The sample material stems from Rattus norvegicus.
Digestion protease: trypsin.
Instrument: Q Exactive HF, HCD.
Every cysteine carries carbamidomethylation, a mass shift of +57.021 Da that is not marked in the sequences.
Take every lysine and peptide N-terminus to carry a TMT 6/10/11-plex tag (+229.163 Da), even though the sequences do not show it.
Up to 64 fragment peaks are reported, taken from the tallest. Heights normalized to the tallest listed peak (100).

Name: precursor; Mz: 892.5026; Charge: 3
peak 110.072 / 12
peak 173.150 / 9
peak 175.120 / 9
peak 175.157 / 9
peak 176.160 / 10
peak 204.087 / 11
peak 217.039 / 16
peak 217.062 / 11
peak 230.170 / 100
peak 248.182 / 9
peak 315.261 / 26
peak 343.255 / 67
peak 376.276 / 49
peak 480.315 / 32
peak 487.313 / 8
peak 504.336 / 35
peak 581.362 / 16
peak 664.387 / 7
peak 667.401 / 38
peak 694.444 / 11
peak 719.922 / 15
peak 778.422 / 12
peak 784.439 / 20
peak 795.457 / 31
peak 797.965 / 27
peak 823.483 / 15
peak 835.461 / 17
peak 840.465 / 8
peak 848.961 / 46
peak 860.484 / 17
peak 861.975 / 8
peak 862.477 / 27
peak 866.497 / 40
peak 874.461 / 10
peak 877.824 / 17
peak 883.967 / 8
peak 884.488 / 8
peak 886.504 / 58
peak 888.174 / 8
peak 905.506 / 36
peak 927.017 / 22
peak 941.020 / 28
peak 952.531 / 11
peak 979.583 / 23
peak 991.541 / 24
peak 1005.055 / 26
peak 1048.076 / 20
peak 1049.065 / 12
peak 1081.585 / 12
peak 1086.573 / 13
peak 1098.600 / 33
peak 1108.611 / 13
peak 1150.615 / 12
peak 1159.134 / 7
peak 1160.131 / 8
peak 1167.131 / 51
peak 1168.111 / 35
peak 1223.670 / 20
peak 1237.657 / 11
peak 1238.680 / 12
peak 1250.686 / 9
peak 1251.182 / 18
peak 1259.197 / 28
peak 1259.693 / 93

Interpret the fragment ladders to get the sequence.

For the precursor at m/z 892.5026 in charge state 3+, the neutral mass is 2674.486 Da.

Starting from water plus a proton (19.018), the y series reads from the C-terminus:
y1 376.276: +357.258 = K(+229.16)
y2 504.336: +128.060 = Q
y3 667.401: +163.065 = Y
y4 795.457: +128.056 = Q
y5 866.497: +71.040 = A
y6 979.583: +113.086 = L/I
y7 1108.611: +129.028 = E
y8 1237.657: +129.046 = E
Gap between the last y ion and the whole peptide (MH+): 1437.84 = an unassigned stretch

b series read N-terminus first; origin at a proton (1.007):
b1 343.255: +342.248 = L/I with the terminal +229.16
b2 480.315: +137.060 = H
b3 581.362: +101.047 = T
b4 694.444: +113.082 = L/I
b5 823.483: +129.039 = E
b6 952.531: +129.048 = E
b7 1081.585: +129.054 = E

Across the two ladders, b 1081.585 to the complement of y 1237.657: 357.26 = K(+229.16)

Peptide match LHTLEEEKEELAQYQK; calc. mass 2674.479 Da. These steps cannot tell L from I.

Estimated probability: 0.99
Annotated peaks:
110.072  Imm-H
230.170  cleaved tag
315.261  a1
343.255  b1
376.276  y1
480.315  b2
487.313  y2-NH3
504.336  y2
581.362  b3
667.401  y3
694.444  b4
719.922  b8++
778.422  y4-NH3
784.439  b9++
795.457  y4
797.965  y9++
823.483  b5
848.961  b10++
862.477  y10++
866.497  y5
886.504  precursor-H2O+++
905.506  b11++
927.017  y11++
941.020  b12++
952.531  b6
979.583  y6
991.541  y12++
1005.055  b13++
1048.076  y13++
1081.585  b7
1086.573  b14++
1098.600  y14++
1108.611  y7
1150.615  b15++
1167.131  y15++
1237.657  y8